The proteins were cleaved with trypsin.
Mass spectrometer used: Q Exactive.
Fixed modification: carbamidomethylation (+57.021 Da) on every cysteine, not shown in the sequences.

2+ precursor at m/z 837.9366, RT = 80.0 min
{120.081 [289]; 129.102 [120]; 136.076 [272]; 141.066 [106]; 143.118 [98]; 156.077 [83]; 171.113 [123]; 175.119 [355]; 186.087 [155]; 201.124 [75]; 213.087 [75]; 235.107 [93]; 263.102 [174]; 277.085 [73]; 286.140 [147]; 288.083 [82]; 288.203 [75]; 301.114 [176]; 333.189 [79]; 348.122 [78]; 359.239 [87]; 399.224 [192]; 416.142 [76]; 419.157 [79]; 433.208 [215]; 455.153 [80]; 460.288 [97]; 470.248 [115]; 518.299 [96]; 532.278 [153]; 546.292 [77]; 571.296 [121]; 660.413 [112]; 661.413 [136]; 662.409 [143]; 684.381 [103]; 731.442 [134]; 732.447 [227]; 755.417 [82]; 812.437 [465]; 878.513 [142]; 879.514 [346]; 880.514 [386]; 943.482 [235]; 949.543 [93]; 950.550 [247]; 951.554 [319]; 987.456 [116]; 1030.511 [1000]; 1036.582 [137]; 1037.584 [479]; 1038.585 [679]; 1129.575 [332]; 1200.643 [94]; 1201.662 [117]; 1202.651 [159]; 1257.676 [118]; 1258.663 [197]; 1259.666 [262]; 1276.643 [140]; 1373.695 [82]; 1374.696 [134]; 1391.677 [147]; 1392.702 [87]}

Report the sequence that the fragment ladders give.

The neutral mass is 1673.859 Da for the 2+ precursor at m/z 837.9366.

In the y series, reading runs from the C-terminus and begins at water plus a proton (19.018):
y1 175.119: +156.101 = R
y3 333.189: +158.070 = perhaps A + S, or G + T (order unknown)
y4 470.248: +137.059 = H
y5 571.296: +101.048 = T
y6 684.381: +113.085 = L/I
y7 755.417: +71.036 = A
y8 812.437: +57.020 = G
y9 943.482: +131.045 = M
y10 1030.511: +87.029 = S
y11 1129.575: +99.064 = V
y12 1276.643: +147.068 = F
y13 1391.677: +115.034 = D
Step from the last y ion to MH+: 283.19 = a gap, not read here

b series from the N-terminal end, starting value H+ (1.007):
b2 171.113: +170.106 = perhaps A + V, or G + L/I (order unknown)
b4 399.224: +228.111 = perhaps D + L/I, or E + V, or M + P (order unknown)
b5 546.292: +147.068 = F

The complement of y 1391.677 lies 113.08 from b 171.113: L/I

Partial sequence: (170.106 Da)LDFVSMGALTH(158.070 Da)R. L stands for leucine or isoleucine, which have the same mass.

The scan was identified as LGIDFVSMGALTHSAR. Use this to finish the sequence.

170.106 Da is LG, whose residues add up to 170.106.
158.070 Da is SA, whose residues add up to 158.069.
Whole peptide: calculated 1673.856 Da, measured 1673.859.

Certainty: almost certain, 99%
Peak annotations:
- 1030.51: y10
- 812.44: y8
- 175.12: y1
- 1129.58: y11
- 120.08: imm F
- 943.48: y9
- 433.21: int. GIDF
- 399.22: b4
- 1391.68: y13
- 286.14: int. GID
- 1276.64: y12
- 171.11: b2
- 571.30: y5
- 470.25: y4
- 684.38: y6
- 143.12: a2
- 518.30: a5
- 755.42: y7
- 333.19: y3
- 546.29: b5
Probable second peptide in the scan: GGADDGYSAFASLTAIR (2+, m/z 836.41): b3 186.09, y2 288.20, b4 301.11, y3 359.24, b5 416.14, y4 460.29, y7 731.44, y8 878.51, y9 949.54, y10 1036.58